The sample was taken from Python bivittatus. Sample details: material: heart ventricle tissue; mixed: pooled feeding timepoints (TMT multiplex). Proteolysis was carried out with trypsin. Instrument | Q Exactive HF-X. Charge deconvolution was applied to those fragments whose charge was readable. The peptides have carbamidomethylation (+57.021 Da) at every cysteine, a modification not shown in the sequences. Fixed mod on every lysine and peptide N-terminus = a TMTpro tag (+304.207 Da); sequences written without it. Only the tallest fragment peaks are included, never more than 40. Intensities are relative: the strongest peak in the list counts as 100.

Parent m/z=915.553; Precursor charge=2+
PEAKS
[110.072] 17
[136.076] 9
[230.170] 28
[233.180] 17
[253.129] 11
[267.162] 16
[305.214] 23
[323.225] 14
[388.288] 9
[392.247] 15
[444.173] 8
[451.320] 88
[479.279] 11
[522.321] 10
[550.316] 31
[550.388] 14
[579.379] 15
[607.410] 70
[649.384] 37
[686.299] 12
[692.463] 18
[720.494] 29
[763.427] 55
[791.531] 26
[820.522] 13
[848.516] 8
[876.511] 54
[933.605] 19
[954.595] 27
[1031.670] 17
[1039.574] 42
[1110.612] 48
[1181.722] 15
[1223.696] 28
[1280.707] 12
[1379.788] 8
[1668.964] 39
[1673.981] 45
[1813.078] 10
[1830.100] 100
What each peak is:
- y1 +K, 451.320
- y2 +V, 550.388
- y3 +G, 607.410
- y4 +I, 720.494
- y5 +A, 791.531
- y6 +Y, 954.595
- y8 +NI, 1181.722
- b1 +S, 392.247
- b2 +S, 479.279
- b3 +A, 550.316
- b4 +V, 649.384
- b5 +N, 763.427
- b6 +I, 876.511
- b7 +Y, 1039.574
- b8 +A, 1110.612
- b9 +I, 1223.696
- b10 +G, 1280.707
- b11 +V, 1379.788
- a3, 522.321
- a6, 848.516
- p, 1830.100
- imm(Y), 136.076
- cleaved tag, 305.214
Leading candidate: SSAVNIYAIGVK
Posterior probability: 99%
PTMs: only the fixed ones
Matched intensity: 71%
Cleavages seen: 11 of 11
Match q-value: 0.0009
From protein: Collagen alpha-6(VI) chain (LOC103065903, A0A9F5IJ11)
Protein positions: 568-579
Measured neutral mass: 1829.091 Da